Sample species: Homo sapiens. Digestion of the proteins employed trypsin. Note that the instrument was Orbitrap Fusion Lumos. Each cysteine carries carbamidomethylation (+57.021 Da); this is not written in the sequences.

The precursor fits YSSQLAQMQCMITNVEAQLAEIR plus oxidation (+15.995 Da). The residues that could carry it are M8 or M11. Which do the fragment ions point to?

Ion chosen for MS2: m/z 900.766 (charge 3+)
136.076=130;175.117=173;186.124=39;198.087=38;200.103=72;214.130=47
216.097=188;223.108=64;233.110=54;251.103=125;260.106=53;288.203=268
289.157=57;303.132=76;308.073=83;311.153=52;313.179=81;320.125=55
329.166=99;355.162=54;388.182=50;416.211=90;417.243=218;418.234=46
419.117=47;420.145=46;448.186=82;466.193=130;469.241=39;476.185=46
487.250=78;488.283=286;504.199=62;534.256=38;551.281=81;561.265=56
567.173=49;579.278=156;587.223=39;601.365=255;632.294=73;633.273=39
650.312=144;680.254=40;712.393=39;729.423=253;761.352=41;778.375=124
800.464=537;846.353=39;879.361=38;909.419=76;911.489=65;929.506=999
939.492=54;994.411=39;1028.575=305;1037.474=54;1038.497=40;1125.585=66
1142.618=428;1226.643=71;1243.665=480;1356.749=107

Assigned site M11: YSSQLAQMQCM(+15.99)ITNVEAQLAEIR. b8 at 909.419 and b9 at 1037.474 can be explained by M11 but not by M8.

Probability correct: 0.98
What each peak is:
| m/z | ion |
|---|---|
| 136.076 | Imm-Y |
| 175.117 | y1 |
| 198.087 | internal SQ-H2O |
| 200.103 | internal AQ |
| 216.097 | internal SQ |
| 223.108 | a2 |
| 251.103 | b2 |
| 260.106 | internal QM |
| 288.203 | y2 |
| 303.132 | internal SSQ |
| 308.073 | internal CM(+15.99) |
| 320.125 | b3-H2O |
| 417.243 | y3 |
| 448.186 | b4-H2O |
| 466.193 | b4 |
| 488.283 | y4 |
| 551.281 | a5 |
| 561.265 | b5-H2O |
| 567.173 | internal MQCM(+15.99) |
| 579.278 | b5 |
| 601.365 | y5 |
| 650.312 | b6 |
| 712.393 | y6-NH3 |
| 729.423 | y6 |
| 761.352 | b7-NH3 |
| 778.375 | b7 |
| 800.464 | y7 |
| 909.419 | b8 |
| 911.489 | y8-H2O |
| 929.506 | y8 |
| 1028.575 | y9 |
| 1037.474 | b9 |
| 1125.585 | y10-NH3 |
| 1142.618 | y10 |
| 1226.643 | y11-NH3 |
| 1243.665 | y11 |
| 1356.749 | y12 |